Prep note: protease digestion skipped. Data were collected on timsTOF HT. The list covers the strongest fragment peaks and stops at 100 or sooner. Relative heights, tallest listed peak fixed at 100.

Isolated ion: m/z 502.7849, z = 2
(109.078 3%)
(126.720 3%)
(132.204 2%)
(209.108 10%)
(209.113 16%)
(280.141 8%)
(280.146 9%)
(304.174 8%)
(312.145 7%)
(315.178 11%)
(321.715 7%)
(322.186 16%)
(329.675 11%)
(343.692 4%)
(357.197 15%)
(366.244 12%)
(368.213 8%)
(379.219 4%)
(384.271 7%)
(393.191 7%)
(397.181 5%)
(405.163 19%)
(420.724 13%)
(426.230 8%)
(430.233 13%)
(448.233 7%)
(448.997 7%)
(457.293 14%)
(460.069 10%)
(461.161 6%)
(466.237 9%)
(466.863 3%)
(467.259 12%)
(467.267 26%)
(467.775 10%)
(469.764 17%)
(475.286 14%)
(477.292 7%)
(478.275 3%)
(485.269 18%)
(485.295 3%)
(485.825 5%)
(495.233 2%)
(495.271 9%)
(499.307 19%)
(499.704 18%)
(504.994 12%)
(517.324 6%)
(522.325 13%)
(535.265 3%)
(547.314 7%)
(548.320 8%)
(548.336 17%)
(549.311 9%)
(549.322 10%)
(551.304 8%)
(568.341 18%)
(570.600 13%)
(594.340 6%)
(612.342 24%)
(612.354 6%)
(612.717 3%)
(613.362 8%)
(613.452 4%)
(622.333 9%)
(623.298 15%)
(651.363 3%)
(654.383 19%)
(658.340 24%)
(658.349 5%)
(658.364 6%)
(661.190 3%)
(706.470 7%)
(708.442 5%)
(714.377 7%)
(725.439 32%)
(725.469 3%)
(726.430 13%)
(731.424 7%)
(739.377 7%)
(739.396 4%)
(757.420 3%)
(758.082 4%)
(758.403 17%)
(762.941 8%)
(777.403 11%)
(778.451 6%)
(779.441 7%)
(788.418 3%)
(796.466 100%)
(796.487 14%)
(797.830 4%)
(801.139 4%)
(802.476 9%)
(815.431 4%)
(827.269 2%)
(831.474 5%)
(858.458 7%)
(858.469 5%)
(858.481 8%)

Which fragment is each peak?
- b3, 280.141
- HAI internal, 322.186
- b6^2, 329.675
- b8-H2O^2, 420.724
- y8^2, 467.267
- y4, 475.286
- IHQV internal, 478.275
- y5-H2O, 594.340
- y5, 612.342
- b6, 658.340
- y6, 725.439
- b7-H2O, 739.396
- b7, 757.420
- y7-H2O, 778.451
- y7-NH3, 779.441
- y7, 796.466
- b8, 858.458

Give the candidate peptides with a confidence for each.
AHAIHQVTK
Confidence: firm
Alternative assignments: none

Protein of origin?
Aspartate aminotransferase, mitochondrial (Got2, P05202), residues 422 to 430.